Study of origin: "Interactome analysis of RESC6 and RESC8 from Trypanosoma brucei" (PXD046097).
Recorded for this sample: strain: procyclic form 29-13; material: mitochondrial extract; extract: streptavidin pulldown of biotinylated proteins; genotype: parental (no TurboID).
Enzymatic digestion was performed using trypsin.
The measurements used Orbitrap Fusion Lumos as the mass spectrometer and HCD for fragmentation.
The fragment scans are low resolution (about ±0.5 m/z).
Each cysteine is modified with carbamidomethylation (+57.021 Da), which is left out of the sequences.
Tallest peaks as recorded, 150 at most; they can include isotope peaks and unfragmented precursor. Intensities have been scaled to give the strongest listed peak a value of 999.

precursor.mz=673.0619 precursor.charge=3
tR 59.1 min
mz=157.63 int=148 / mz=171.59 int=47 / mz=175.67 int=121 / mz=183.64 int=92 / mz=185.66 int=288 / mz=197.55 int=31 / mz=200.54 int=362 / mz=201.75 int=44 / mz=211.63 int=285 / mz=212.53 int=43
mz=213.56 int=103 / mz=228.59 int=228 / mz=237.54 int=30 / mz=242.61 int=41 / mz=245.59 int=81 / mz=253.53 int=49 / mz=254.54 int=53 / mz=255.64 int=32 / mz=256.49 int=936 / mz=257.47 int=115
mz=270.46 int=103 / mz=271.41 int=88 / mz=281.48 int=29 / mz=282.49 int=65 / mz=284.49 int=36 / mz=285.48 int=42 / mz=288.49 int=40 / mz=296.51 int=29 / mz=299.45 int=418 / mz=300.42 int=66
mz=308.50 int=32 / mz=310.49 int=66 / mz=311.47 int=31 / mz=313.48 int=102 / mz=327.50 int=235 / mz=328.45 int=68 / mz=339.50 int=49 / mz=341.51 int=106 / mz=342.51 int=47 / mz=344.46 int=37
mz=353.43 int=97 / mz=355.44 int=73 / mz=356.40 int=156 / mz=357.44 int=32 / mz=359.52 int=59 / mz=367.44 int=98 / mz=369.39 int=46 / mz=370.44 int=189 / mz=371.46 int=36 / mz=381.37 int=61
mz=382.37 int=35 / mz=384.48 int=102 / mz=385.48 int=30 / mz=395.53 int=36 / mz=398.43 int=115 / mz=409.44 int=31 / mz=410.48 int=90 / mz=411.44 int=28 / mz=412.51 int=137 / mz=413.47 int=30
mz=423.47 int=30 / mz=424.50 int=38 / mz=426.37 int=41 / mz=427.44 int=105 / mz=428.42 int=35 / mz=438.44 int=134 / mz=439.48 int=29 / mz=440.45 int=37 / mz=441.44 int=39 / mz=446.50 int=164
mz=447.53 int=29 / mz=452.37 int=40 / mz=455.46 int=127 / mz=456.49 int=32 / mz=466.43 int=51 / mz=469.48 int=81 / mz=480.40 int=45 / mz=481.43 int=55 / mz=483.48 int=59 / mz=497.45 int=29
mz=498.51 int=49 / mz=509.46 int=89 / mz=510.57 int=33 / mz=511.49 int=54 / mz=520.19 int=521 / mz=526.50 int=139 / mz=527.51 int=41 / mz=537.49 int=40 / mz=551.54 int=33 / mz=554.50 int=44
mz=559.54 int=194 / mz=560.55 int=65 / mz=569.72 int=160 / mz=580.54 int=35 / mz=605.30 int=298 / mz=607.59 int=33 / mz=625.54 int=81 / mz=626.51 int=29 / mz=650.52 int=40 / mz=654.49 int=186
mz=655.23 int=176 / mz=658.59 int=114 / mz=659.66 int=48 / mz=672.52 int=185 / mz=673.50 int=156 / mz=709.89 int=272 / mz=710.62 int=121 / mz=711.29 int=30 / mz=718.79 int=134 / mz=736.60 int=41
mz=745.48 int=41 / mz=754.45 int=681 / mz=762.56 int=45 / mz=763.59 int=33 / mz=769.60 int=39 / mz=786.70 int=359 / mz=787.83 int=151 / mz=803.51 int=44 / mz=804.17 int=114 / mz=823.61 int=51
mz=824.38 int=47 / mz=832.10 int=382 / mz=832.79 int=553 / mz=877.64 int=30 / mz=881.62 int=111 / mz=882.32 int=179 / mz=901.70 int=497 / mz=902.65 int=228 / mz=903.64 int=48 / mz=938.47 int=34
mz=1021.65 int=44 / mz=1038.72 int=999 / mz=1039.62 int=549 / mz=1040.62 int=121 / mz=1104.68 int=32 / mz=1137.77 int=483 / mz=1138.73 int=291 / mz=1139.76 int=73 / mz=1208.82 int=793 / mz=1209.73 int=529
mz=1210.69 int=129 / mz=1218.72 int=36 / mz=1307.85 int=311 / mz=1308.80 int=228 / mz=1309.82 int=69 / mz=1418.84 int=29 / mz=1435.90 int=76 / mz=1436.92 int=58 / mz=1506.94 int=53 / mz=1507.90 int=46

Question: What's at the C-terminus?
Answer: Arginine (R).

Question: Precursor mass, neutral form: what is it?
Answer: 2016.164 Da. Working: subtract the proton mass 1.00728 from the m/z, then multiply by 3.

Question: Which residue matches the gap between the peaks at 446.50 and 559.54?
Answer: Observed 113.04, residue mass 113.08, matched to leucine or isoleucine (L/I).

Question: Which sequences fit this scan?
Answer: AALVGVAQVAVHDQVLSALR
Estimated confidence: 99%

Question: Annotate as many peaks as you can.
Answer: b6++ or b3 at 256.49, y2 at 288.49, b4 at 355.44, y3 at 359.52, b5 at 412.51, b5 M+1 at 413.47, y4 at 446.50, y4 M+1 at 447.53, b6 at 511.49, y9++ at 520.19, y5 at 559.54, y5 M+1 at 560.55, y10++ at 569.72, y11++ at 605.30, y12++ at 654.49, y6 at 658.59, y6 M+1 at 659.66, b8 at 710.62, y13++ at 718.79, y7-NH3 at 769.60, y7 or b16++ at 786.70, y16++ at 832.10, y17++ at 881.62, y8 at 901.70, y8 M+1 at 902.65, y9-NH3 at 1021.65, y9 at 1038.72, y9 M+1 at 1039.62, y10 at 1137.77, y10 M+1 at 1138.73, y11 at 1208.82, y11 M+1 at 1209.73, y12 at 1307.85, y12 M+1 at 1308.80, y13 at 1435.90, y13 M+1 at 1436.92, y14 at 1506.94, y14 M+1 at 1507.90

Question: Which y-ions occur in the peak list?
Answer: y2, y3, y4, y5, y6, y8, y9, y10, y11, y12, y13, y14, y16 and y17.

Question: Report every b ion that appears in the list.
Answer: b4, b5, b6 and b8.

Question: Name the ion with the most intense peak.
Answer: The signal at m/z 1038.72 is annotated y9: the last 9 residues (HDQVLSALR), charge 1+.

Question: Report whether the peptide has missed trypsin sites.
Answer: Count: 0.